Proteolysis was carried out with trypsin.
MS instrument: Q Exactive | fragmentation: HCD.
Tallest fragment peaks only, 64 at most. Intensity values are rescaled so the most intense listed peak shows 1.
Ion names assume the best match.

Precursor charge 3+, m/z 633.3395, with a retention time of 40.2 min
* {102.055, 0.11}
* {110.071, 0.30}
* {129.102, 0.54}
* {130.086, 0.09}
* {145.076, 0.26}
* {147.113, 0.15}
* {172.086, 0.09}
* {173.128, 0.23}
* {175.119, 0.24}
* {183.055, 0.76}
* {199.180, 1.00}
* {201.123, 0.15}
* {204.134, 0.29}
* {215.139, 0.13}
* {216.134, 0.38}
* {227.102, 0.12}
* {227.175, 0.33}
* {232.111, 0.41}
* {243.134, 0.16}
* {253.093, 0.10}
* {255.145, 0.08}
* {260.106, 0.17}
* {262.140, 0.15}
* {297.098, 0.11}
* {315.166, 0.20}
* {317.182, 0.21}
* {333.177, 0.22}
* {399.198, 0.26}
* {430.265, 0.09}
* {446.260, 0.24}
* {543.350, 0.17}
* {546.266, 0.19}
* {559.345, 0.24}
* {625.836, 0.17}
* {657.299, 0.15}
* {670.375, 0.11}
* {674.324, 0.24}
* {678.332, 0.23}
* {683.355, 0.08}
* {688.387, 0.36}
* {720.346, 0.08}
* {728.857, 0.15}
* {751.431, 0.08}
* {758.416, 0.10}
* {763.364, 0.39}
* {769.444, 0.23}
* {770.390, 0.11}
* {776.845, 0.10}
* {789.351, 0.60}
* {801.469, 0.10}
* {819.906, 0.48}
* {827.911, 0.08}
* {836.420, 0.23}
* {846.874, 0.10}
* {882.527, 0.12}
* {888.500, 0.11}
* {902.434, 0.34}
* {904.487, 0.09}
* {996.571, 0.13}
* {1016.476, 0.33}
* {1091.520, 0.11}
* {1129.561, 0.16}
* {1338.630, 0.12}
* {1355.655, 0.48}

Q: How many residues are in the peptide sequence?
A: Peptide length = 16 residues.

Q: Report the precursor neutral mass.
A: 1896.997 Da, calculated as (m/z − 1.00728) × 3.

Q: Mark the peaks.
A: E immonium 102.055; H immonium 110.071; y1-H2O 129.102; y1-NH3 130.086; y1 147.113; internal-LS-CO 173.128; a2 199.180; internal-LS 201.123; internal-EL-CO 215.139; internal-SK 216.134; internal-PE 227.102; b2 227.175; internal-EL 243.134; internal-HD 253.093; y2 262.140; internal-SKT 317.182; y3 399.198; internal-LSKT 430.265; b5 543.350; y4 546.266; y5-NH3 657.299; y5 674.324; y11++ 678.332; y12-NH3++ 720.346; y12++ 728.857; b7-H2O 751.431; b7 769.444; y6 789.351; y14-NH3++ 827.911; y14++ 836.420; b8 882.527; y7 902.434; b9 996.571; y8 1016.476; y9 1129.561; y11-NH3 1338.630; y11 1355.655

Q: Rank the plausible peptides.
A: LLSKTPELNLDQFHDK
Confidence: 0.99

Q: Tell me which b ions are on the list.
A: b2, b5, b7, b8 and b9.

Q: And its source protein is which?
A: Calnexin (CANX, P27824), residues 167 to 182.